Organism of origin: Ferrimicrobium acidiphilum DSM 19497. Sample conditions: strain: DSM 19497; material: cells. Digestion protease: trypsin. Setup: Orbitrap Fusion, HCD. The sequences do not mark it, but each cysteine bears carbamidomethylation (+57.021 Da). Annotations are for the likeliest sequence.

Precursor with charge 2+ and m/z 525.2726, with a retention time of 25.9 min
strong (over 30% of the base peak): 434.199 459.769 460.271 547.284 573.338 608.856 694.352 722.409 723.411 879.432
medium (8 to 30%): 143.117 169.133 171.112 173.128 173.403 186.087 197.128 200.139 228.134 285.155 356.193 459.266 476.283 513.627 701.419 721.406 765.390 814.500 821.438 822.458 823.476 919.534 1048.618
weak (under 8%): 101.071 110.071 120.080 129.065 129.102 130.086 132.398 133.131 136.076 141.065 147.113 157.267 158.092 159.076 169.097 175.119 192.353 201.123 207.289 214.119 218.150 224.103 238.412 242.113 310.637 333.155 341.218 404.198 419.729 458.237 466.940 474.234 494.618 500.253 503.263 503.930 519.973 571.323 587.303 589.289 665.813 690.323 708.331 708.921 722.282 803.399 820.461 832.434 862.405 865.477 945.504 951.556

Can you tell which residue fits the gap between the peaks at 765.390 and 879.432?
With a residue mass of 114.043, asparagine (N) matches the gap of 114.042.

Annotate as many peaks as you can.
175.119 = y1, 434.199 = y4, 547.284 = y5, 694.352 = y6, 765.390 = y7, 879.432 = y8, 171.112 = b2, 285.155 = b3, 356.193 = b4, 503.263 = b5, 158.092 = y1-NH3, 862.405 = y8-NH3, 143.117 = a2, 333.155 = int. NAF, 120.080 = imm. F

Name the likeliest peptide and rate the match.
AVNAFLGSDR
Reliability: 99%
Alternative assignments: nothing close
Probably co-isolated: GTTVAPPHLVVTTGPK [z=3] - 147.113 = y1, 159.076 = b2, 701.419 = y7, 814.500 = y8, 951.556 = y9, 1048.618 = y10